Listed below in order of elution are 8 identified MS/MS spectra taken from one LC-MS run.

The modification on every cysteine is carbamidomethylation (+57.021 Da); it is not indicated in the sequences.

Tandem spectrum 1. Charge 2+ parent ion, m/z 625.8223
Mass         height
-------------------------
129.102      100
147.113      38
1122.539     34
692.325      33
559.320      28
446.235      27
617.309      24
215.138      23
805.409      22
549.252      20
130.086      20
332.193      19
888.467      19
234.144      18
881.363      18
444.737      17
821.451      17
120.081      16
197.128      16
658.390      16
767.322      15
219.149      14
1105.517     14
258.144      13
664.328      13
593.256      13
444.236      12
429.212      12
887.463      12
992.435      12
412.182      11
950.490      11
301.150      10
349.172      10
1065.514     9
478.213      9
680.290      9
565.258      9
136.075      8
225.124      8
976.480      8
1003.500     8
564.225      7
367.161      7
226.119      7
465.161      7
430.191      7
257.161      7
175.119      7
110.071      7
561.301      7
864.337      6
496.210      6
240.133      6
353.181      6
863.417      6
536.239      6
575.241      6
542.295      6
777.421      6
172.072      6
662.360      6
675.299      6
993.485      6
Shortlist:
1. KGDEYVINGQK: very strong
Modifications: none; Formula: C54H87N15O19; Precursor neutral mass: 1249.630 Da
Fragment ions: 129.102 (y1-H2O), 130.086 (y1-NH3), 136.075 (imm. Y), 147.113 (y1), 172.072 (internal NG), 257.161 (y2-H2O), 258.144 (y2-NH3), 301.150 (b3), 332.193 (y3), 412.182 (b4-H2O), 429.212 (y4-NH3), 430.191 (b4), 446.235 (y4), 465.161 (internal GDEY), 542.295 (y5-NH3), 559.320 (y5), 565.258 (a5), 575.241 (b5-H2O), 593.256 (b5), 617.309 (prec-NH3++), 658.390 (y6), 664.328 (a6), 675.299 (b6-NH3), 692.325 (b6), 805.409 (b7), 821.451 (y7), 950.490 (y8), 976.480 (b9), 1065.514 (y9), 1105.517 (y10-NH3), 1122.539 (y10)
Probably mixed in: ELQNSMAEDSK (2+), giving 234.144 (y2), 349.172 (y3), 478.213 (y4), 549.252 (y5), 680.290 (y6), 767.322 (y7), 881.363 (y8)

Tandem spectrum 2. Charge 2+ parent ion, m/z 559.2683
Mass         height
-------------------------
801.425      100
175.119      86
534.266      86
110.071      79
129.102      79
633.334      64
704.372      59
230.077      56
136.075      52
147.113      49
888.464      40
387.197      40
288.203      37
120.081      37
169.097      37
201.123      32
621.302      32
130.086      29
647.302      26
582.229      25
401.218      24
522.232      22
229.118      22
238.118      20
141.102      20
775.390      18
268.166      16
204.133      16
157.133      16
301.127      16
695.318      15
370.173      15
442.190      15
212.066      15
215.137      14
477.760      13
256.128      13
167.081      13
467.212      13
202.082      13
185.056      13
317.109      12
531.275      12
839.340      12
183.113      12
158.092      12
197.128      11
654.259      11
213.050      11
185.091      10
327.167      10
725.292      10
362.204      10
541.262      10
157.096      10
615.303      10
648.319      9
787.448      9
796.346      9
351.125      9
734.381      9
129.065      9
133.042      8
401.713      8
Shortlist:
1. DNSPAVFPDR: very strong
Modifications: none; Formula: C48H72N14O17; Precursor neutral mass: 1116.522 Da
Fragment ions: 120.081 (imm. F), 141.102 (internal PA-CO), 157.096 (internal SP-CO), 158.092 (y1-NH3), 167.081 (internal SP-H2O), 169.097 (internal PA), 175.119 (y1), 185.091 (internal SP), 202.082 (a2), 212.066 (b2-H2O), 213.050 (b2-NH3), 230.077 (b2), 238.118 (internal SPA-H2O), 256.128 (internal SPA), 268.166 (internal PAV), 317.109 (b3), 370.173 (y3-NH3), 387.197 (y3), 401.218 (y7++), 534.266 (y4), 633.334 (y5), 704.372 (y6), 801.425 (y7), 888.464 (y8)

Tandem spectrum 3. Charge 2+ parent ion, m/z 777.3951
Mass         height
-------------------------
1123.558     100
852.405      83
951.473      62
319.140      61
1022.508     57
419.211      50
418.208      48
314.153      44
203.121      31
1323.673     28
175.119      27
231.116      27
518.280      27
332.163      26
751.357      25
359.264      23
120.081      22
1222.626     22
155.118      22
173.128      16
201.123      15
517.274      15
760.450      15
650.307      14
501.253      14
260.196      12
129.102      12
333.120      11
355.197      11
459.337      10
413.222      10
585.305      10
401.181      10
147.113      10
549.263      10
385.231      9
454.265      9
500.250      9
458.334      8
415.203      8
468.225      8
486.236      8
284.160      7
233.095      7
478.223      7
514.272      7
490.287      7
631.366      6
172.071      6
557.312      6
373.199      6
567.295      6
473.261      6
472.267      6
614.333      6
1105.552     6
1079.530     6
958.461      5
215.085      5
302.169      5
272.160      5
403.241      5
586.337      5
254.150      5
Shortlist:
1. VMTVTAVTTTATSDR: very strong
Modifications: none; Formula: C63H112N18O25S; Precursor neutral mass: 1552.776 Da
Fragment ions: 173.128 (internal TV-CO), 175.119 (y1), 201.123 (internal TV), 203.121 (a2), 215.085 (internal MT-H2O), 231.116 (b2), 233.095 (internal MT), 254.150 (internal VTA-H2O), 272.160 (internal VTA), 284.160 (internal TVT-H2O), 302.169 (internal TVT), 314.153 (b3-H2O), 332.163 (b3), 413.222 (b4-H2O), 478.223 (y4), 514.272 (b5-H2O), 549.263 (y5), 585.305 (b6-H2O), 650.307 (y6), 751.357 (y7), 852.405 (y8), 951.473 (y9), 1022.508 (y10), 1105.552 (y11-H2O), 1123.558 (y11), 1222.626 (y12), 1323.673 (y13)

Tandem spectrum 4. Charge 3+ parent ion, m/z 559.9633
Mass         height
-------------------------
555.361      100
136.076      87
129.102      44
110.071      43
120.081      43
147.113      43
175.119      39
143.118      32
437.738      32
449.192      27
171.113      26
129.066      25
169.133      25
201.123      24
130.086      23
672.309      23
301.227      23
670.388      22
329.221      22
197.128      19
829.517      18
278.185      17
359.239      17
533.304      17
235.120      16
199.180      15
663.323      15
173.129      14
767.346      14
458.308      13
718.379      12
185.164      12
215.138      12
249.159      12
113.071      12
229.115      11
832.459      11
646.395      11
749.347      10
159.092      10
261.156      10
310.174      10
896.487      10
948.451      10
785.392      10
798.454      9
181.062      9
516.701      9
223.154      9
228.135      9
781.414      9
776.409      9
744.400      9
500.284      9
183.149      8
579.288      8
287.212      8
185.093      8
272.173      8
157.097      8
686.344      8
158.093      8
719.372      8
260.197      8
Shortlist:
1. GMPHSLSGLQDPVIAR: strong
Modifications: none; Formula: C72H120N22O22S; Precursor neutral mass: 1676.868 Da
Fragment ions: 110.071 (imm. H), 158.093 (y1-NH3), 175.119 (y1), 278.185 (y5++), 359.239 (y3), 458.308 (y4), 555.361 (y5), 579.288 (internal PHSLSG), 670.388 (y6), 749.347 (b8-H2O), 767.346 (b8), 781.414 (y7-NH3), 798.454 (y7)

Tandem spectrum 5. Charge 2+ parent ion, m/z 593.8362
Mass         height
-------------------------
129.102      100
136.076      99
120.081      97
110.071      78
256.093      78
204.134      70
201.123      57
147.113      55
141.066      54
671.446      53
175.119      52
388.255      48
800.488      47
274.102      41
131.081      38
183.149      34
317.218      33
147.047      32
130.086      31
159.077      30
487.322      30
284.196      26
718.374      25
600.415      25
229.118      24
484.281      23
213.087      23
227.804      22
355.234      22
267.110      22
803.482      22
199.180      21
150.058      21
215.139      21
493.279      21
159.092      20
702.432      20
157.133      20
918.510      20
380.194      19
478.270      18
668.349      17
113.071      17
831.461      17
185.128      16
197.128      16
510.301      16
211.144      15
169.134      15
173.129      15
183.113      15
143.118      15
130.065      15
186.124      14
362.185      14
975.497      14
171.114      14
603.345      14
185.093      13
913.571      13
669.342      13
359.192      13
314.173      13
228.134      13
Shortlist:
1. GTDLEALVAIGK: very strong
Modifications: none; Formula: C52H91N13O18; Precursor neutral mass: 1185.658 Da
Fragment ions: 129.102 (y1-H2O), 130.086 (y1-NH3), 131.081 (a2), 141.066 (b2-H2O), 147.113 (y1), 159.077 (b2), 186.124 (y2-H2O), 204.134 (y2), 256.093 (b3-H2O), 274.102 (b3), 284.196 (internal ALV), 314.173 (internal LEA), 317.218 (y3), 355.234 (internal ALVA), 388.255 (y4), 487.322 (y5), 671.446 (y7), 800.488 (y8), 913.571 (y9)

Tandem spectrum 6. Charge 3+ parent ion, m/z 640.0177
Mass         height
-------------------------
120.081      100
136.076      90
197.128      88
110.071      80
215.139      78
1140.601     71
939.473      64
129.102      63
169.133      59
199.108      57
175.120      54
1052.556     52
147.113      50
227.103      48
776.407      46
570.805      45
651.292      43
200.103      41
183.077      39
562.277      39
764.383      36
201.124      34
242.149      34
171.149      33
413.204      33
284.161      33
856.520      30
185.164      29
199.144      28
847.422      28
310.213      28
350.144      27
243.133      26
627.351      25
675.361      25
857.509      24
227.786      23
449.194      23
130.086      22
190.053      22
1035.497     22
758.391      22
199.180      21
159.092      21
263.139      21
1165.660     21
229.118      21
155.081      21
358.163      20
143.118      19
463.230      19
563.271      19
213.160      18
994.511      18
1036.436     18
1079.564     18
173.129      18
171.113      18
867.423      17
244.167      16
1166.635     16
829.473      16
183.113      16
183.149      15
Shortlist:
1. ELPEPVLPADLHEALFK: strong
Modifications: none; Formula: C90H140N20O26; Precursor neutral mass: 1917.031 Da
Fragment ions: 110.071 (imm. H), 120.081 (imm. F), 129.102 (y1-H2O), 130.086 (y1-NH3), 147.113 (y1), 215.139 (a2), 243.133 (b2), 310.213 (internal PVL), 570.805 (y10++), 627.351 (y11++), 1140.601 (y10)

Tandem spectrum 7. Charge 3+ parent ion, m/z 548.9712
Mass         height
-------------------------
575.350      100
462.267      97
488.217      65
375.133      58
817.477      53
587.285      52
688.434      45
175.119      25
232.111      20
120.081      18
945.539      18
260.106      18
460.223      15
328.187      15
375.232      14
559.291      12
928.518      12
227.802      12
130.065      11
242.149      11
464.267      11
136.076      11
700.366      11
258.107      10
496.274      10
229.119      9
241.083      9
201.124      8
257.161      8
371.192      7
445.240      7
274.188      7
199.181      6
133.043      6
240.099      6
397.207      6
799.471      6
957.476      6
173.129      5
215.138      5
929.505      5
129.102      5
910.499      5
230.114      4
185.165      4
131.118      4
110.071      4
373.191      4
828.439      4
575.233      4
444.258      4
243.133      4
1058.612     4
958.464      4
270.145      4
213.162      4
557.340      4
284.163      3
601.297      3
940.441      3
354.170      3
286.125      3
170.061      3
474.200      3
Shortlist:
1. CVDLVIQELISTVR: very strong
Modifications: only the fixed ones; Formula: C71H125N19O23S; Precursor neutral mass: 1643.892 Da
Fragment ions: 133.043 (a1), 173.129 (internal IS-CO), 175.119 (y1), 201.124 (internal IS), 215.138 (internal EL-CO), 229.119 (internal DL), 230.114 (internal QE-CO), 232.111 (a2), 240.099 (internal QE-H2O), 242.149 (internal IQ), 243.133 (internal EL), 257.161 (y2-NH3), 258.107 (internal QE), 260.106 (b2), 274.188 (y2), 328.187 (internal VDL), 371.192 (internal IQE), 375.133 (b3), 375.232 (y3), 444.258 (y4-H2O), 445.240 (y4-NH3), 460.223 (a4), 462.267 (y4), 464.267 (y8-H2O++), 488.217 (b4), 557.340 (y5-H2O), 559.291 (a5), 575.350 (y5), 587.285 (b5), 688.434 (y6), 700.366 (b6), 799.471 (y7-H2O), 817.477 (y7), 940.441 (b8-NH3), 945.539 (y8), 957.476 (b8), 1058.612 (y9)

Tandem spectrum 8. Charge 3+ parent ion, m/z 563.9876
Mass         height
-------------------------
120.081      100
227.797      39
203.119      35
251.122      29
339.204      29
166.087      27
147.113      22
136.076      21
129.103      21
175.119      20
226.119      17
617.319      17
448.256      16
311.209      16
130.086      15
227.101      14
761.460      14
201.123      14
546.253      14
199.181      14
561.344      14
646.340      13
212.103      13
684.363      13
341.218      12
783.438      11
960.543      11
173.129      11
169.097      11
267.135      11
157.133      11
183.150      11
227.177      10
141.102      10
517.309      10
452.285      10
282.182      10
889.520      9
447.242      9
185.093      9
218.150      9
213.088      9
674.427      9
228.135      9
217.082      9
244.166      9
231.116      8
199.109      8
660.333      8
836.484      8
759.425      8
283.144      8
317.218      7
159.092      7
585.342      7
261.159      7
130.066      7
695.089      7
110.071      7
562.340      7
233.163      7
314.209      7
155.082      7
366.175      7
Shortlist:
1. FMPAGLIAGASLLMVAK: very strong
Modifications: none; Formula: C78H132N18O19S2; Precursor neutral mass: 1688.941 Da
Fragment ions: 120.081 (imm. F), 129.103 (y1-H2O), 130.086 (y1-NH3), 147.113 (y1), 201.123 (y2-NH3), 218.150 (y2), 226.119 (internal PAG), 251.122 (a2), 314.209 (internal SLL), 317.218 (y3), 339.204 (internal PAGL), 448.256 (y4), 452.285 (internal PAGLI), 561.344 (y5), 617.319 (b6), 674.427 (y6), 761.460 (y7), 889.520 (y9), 960.543 (y10)

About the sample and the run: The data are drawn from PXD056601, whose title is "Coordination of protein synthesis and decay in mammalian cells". Origin (species): Mus musculus. The study asks how changes in global protein synthesis rates alter protein degradation and dilution rates in mammalian cells. It combines live-cell imaging and modelling with label-free proteomics of mouse fibroblasts (NIH/3T3) and mouse embryonic stem cells (CGR8) treated with cycloheximide or DMSO vehicle. Protein digestion was performed with trypsin. Fragmentation: HCD; instrument: Orbitrap Exploris 480.